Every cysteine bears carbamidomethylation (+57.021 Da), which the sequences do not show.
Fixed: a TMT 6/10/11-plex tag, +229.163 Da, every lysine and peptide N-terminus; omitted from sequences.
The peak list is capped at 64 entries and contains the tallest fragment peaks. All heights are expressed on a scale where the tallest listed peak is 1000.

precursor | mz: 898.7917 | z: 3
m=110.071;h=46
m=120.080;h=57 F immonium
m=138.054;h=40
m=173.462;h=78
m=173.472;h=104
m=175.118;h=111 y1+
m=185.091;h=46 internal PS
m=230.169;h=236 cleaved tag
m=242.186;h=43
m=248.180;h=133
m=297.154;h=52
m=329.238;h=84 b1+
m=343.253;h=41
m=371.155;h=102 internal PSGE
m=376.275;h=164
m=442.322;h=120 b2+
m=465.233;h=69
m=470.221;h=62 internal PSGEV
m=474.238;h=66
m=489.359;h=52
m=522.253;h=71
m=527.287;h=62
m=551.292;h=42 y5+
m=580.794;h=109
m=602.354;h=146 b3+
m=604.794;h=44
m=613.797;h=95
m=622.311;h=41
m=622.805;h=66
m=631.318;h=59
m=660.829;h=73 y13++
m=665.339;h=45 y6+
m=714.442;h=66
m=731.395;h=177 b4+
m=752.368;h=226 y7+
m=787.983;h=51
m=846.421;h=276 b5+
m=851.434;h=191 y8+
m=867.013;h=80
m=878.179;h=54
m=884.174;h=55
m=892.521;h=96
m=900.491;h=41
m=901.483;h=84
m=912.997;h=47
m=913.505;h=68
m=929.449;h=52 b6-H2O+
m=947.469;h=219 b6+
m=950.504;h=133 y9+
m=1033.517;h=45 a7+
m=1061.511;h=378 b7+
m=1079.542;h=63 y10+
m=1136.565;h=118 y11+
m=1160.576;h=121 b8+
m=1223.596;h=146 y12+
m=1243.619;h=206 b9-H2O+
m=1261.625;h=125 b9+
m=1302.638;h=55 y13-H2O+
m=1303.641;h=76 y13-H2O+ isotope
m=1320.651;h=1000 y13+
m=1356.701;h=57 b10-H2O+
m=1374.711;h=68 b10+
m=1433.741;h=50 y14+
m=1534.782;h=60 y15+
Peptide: VLCEDTNVTLPSGEVVSNGTAFR
Confidence: very strong
Lower-ranked matches: -
Calculated monoisotopic mass: 2693.3533 Da | Mass error: -0.0 ppm | Source protein: NAD-specific glutamate dehydrogenase (CTHT_0027020, G0S6V6) | Taxon: Chaetomium thermophilum

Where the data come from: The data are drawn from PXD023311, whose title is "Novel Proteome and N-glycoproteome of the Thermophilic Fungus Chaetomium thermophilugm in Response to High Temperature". Origin (species): Thermochaetoides thermophila. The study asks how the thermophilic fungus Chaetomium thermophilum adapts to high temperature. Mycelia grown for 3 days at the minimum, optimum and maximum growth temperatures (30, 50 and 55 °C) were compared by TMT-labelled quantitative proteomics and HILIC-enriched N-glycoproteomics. Recorded for this sample: strain: CGMCC 3.17990; material: mycelium; medium: CCM medium; time: 3 days growth; temperature: 30, 50 and 55 °C mixed in one TMT set; fraction: 16. Digestion was done with trypsin. Instrument: Q Exactive Plus; fragmentation: HCD.